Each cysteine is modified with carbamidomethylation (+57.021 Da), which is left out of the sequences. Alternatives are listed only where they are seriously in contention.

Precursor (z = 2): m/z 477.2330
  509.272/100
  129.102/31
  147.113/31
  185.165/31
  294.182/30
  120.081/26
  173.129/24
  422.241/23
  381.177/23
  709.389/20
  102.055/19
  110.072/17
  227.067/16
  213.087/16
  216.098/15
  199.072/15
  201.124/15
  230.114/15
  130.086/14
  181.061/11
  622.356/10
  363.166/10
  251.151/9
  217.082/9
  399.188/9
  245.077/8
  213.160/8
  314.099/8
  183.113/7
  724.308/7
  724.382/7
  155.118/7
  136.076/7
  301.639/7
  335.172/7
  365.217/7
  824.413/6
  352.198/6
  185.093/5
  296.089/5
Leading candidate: EDSISGAFK (0.99)
Modified residues: none
Formula: C41H64N10O16
Calculated monoisotopic mass: 952.4502 Da
Mass error: +1.3 ppm
Intensity explained: 67%
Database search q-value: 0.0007
Residues the ladder does not order: none
Labelled peaks:
  509.272/100 [y5]
  129.102/31 [y1-18]
  147.113/31 [y1]
  185.165/31 [?]
  294.182/30 [y2]
  120.081/26 [Imm-F]
  173.129/24 [internal-SI-28]
  422.241/23 [y4]
  381.177/23 [?]
  709.389/20 [y7]
  102.055/19 [a1]
  110.072/17 [?]
  227.067/16 [b2-18]
  213.087/16 [?]
  216.098/15 [internal-SGA]
  199.072/15 [?]
  201.124/15 [internal-SI]
  230.114/15 [?]
  130.086/14 [y1-17]
  181.061/11 [?]
  622.356/10 [y6]
  363.166/10 [internal-SGAF]
  251.151/9 [?]
  217.082/9 [a2]
  399.188/9 [?]
  245.077/8 [b2]
  213.160/8 [?]
  314.099/8 [b3-18]
  183.113/7 [internal-SI-18]
  724.308/7 [?]
  724.382/7 [?]
  155.118/7 [?]
  136.076/7 [?]
  301.639/7 [?]
  335.172/7 [?]
  365.217/7 [y3]
  824.413/6 [y8]
  352.198/6 [?]
  185.093/5 [?]
  296.089/5 [?]

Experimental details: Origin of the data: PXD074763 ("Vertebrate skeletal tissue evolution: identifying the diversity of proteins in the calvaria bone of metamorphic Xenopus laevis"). organism=Xenopus laevis. Experimental condition: material: calvaria bone (frontoparietal); time: stage NF60 (metamorphic tadpole). The digest was prepared with trypsin. Spectra were recorded on Q Exactive HF-X using HCD fragmentation.